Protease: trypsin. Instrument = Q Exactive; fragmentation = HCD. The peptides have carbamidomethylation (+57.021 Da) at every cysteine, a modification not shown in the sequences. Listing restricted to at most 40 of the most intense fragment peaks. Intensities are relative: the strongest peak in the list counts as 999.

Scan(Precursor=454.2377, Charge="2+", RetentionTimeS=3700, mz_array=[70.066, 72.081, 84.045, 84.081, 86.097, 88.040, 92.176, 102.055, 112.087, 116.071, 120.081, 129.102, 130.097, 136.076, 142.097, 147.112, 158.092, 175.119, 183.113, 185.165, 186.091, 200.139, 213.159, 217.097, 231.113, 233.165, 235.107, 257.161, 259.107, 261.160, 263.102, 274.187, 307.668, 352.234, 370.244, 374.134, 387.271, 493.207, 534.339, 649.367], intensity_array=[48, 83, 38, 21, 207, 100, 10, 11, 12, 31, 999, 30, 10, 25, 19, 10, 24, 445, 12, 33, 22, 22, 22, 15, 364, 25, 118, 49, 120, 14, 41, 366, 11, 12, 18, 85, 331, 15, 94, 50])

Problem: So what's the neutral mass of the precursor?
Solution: 906.461 Da, where the mass equals 2 times (m/z − 1.00728).

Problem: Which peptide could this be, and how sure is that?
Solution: (-17.03)-QFDFLVR 99%

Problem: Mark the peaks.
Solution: 72.081: imm. V, 84.045: a1, 86.097: imm. L/I, 88.040: imm. D, 112.087: imm. R-NH3, 120.081: imm. F, 158.092: y1-NH3, 175.119: y1, 185.165: internal LV-CO, 213.159: internal LV, 231.113: a2, 233.165: internal FL-CO, 235.107: internal FD-CO, 257.161: y2-NH3, 259.107: b2, 261.160: internal FL, 263.102: internal FD, 274.187: y2, 370.244: y3-NH3, 374.134: b3, 387.271: y3, 534.339: y4, 649.367: y5

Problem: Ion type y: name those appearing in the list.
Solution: y1, y2, y3, y4 and y5.